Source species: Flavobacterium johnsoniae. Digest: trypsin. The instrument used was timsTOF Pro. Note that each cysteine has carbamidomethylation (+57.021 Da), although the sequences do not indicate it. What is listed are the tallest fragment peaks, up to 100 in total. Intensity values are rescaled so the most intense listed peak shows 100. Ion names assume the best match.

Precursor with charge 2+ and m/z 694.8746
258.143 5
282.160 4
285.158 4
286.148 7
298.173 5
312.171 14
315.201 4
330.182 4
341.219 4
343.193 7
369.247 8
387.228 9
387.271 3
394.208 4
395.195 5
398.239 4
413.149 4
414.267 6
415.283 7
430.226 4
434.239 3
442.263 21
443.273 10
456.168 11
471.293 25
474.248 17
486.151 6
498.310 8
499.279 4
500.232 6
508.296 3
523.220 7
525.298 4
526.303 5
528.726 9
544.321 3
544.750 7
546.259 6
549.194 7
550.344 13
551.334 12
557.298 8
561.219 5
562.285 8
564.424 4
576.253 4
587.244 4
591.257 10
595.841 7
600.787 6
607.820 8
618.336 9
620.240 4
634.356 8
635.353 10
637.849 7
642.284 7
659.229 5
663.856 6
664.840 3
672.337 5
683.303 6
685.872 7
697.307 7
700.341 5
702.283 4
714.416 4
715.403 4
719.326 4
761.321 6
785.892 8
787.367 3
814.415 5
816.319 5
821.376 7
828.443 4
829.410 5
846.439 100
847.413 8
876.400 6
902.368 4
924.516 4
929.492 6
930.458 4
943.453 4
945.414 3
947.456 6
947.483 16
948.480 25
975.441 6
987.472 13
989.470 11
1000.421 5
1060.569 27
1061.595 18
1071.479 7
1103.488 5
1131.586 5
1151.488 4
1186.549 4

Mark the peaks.
mz,ion
258.143,b3
442.263,b5
471.293,y4
474.248,y8++
525.298,b6-H2O
557.298,y10-H2O++
587.244,int(PDYPN)
607.820,y11-H2O++
634.356,y5
685.872,p-H2O++
829.410,y7-NH3
846.439,y7
930.458,y8-NH3
947.483,y8
1060.569,y9
1131.586,y10

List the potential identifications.
VGTAITPDYPNLK
Probability correct: 99%
Alternative assignments: nothing close

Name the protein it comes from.
Peptide deformylase (def, A5FGV5), residues 16 to 28.

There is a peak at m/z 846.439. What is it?
That peak, m/z 846.439, is y7: the last 7 residues (PDYPNLK), charge 1+.